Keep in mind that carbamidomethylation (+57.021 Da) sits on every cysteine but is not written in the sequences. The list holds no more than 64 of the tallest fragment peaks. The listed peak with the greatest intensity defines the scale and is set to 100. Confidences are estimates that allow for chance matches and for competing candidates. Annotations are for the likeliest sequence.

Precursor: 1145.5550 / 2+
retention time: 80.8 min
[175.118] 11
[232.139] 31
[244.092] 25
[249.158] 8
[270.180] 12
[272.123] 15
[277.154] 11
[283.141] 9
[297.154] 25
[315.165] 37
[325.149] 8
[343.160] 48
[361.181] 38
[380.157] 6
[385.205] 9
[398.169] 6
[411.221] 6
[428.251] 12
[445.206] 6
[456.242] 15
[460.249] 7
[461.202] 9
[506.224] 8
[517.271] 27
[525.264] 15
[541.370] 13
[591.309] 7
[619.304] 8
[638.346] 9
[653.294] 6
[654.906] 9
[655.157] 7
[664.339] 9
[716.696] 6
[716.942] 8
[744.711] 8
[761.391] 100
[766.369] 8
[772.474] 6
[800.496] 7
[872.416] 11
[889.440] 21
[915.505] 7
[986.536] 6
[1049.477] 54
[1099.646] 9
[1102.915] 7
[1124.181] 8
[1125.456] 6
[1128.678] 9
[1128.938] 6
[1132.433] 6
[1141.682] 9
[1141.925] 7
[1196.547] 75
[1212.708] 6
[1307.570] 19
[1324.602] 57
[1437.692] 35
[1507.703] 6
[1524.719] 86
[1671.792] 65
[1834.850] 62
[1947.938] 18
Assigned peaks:
ion	m/z
y1+	175.118
y2+	232.139
b3+	244.092
int(IY-CO)	249.158
int(GVI)	270.180
int(DGV)	272.123
int(IY)	277.154
a4+	315.165
b4-H2O+	325.149
b4+	343.160
y3+	361.181
int(YFS-H2O)	380.157
int(DGVI)	385.205
int(YFS)	398.169
a5+	428.251
b5+	456.242
y4+	460.249
y5+	517.271
a6+	591.309
b6+	619.304
y6+	664.339
y7+	761.391
b7+	766.369
y8-NH3+	872.416
y8+	889.440
y9+	1049.477
y10+	1196.547
y11-NH3+	1307.570
y11+	1324.602
y12+	1437.692
y13-NH3+	1507.703
y13+	1524.719
y14+	1671.792
y15+	1834.850
y16+	1947.938
Possible sequences:
  ADGVIYFSLQFCQPFGVEGR [99%]
Modifications: only the fixed ones; Molecular formula: C105H152N26O30S; Precursor error: +2.9 ppm; Cleavages seen: 17 of 19; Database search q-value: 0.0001; Measured neutral mass: 2289.095 Da

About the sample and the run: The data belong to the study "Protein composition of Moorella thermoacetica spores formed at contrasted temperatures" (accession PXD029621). Source species: Moorella thermoacetica ATCC 39073. The sample: strain: ATCC 39073; material: spores; treatment: sporulation at 55 °C; medium: meat liver agar; extract: total spore protein extract. The digesting enzyme was trypsin. Note that the data were acquired on Exactive Plus with HCD fragmentation.